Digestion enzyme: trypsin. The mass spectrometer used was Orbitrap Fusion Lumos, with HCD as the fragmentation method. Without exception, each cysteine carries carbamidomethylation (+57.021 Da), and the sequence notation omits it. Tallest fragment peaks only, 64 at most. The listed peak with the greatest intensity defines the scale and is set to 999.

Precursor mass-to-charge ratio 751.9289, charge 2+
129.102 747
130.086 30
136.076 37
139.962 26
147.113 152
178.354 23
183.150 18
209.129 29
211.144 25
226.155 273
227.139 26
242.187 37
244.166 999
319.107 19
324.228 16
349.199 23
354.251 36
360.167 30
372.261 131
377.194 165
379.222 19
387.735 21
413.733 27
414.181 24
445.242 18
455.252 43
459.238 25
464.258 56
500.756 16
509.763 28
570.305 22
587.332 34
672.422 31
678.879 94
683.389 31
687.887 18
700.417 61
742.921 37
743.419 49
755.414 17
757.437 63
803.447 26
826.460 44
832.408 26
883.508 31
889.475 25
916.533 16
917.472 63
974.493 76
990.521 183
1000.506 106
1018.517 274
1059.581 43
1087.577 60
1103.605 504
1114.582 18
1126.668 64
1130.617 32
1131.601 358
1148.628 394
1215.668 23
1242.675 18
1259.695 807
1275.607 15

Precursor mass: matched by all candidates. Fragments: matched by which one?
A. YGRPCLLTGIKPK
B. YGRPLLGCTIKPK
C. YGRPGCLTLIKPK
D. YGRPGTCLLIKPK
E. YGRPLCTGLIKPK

The answer is B. Matching b and y ions: 10 for A, 18 for B, 10 for C, 10 for D and 12 for E.

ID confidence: firm
Fragment ions: 129.10 -> y(1)-18, 130.09 -> y(1)-17, 136.08 -> imm. Y, 147.11 -> y(1), 183.15 -> internal PL-28, 211.14 -> internal PL, 226.16 -> y(2)-18, 227.14 -> y(2)-17, 242.19 -> internal IK, 244.17 -> y(2), 319.11 -> internal GCT, 324.23 -> internal PLL, 349.20 -> a(3), 354.25 -> y(3)-18, 360.17 -> b(3)-17, 372.26 -> y(3), 377.19 -> b(3), 379.22 -> b(7)(2+), 459.24 -> b(8)(2+), 500.76 -> b(9)-18(2+), 509.76 -> b(9)(2+), 570.31 -> b(5)-17, 587.33 -> b(5), 672.42 -> a(6), 678.88 -> b(12)(2+), 683.39 -> b(6)-17, 700.42 -> b(6), 742.92 -> parent-18(2+), 743.42 -> parent-17(2+), 757.44 -> b(7), 803.45 -> y(7), 889.48 -> a(8), 916.53 -> y(8), 917.47 -> b(8), 990.52 -> a(9), 1000.51 -> b(9)-18, 1018.52 -> b(9), 1103.61 -> a(10), 1114.58 -> b(10)-17, 1126.67 -> y(10), 1131.60 -> b(10), 1242.68 -> b(11)-17, 1259.70 -> b(11)